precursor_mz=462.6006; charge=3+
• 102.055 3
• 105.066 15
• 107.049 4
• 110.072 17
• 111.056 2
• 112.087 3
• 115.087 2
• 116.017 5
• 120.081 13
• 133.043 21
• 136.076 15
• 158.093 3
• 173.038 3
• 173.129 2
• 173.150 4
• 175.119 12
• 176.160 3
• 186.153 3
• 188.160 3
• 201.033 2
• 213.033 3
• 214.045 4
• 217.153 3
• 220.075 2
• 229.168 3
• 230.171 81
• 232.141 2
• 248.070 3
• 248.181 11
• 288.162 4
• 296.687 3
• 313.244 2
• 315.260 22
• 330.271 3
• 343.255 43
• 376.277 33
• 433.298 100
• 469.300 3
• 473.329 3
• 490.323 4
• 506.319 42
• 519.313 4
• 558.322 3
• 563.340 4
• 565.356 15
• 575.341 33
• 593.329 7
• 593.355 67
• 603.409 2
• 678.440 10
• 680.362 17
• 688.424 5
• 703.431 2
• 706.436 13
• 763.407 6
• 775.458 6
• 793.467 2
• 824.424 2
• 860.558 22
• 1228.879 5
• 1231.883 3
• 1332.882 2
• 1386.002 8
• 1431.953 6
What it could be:
  (tmt)-IYSLSC(cam)GK(tmt) (0.99)
Mass error: +0.7 ppm
Cleavages seen: 7 of 7
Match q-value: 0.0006
Protein: Nucleolar protein 10 (NOL10, Q9BSC4)
Organism: Homo sapiens
Residues whose order the peaks leave open: none
Fragment annotation:
mz,ion
433.298,y2
230.171,tag ion
593.355,b3
343.255,b1
506.319,b2
376.277,y1
575.341,b3-H2O
315.260,a1
133.043,imm. C(cam)
680.362,y4
136.076,imm. Y
565.356,a3
706.436,b4
678.440,a4
593.329,y3
775.458,b5-H2O
688.424,b4-H2O
217.153,y2++
248.070,internal SC(cam)
793.467,b5
220.075,internal SC(cam)-CO

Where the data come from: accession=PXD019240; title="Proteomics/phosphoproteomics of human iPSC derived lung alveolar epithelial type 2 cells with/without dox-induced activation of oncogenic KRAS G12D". The origin of the sample is Homo sapiens. Experimental condition: strain: iPSC line with NKX2-1 GFP and SFTPC tdTomato reporters; material: iPSC-derived alveolar epithelial type 2 cells; genotype: doxycycline-inducible KRAS G12D in AAVS1; extract: whole proteome; tmt mix: doxycycline vs vehicle. For digestion, trypsin was used. Analysis was carried out on Q Exactive HF-X. The software merged each recognised isotope cluster into one peak at charge 1.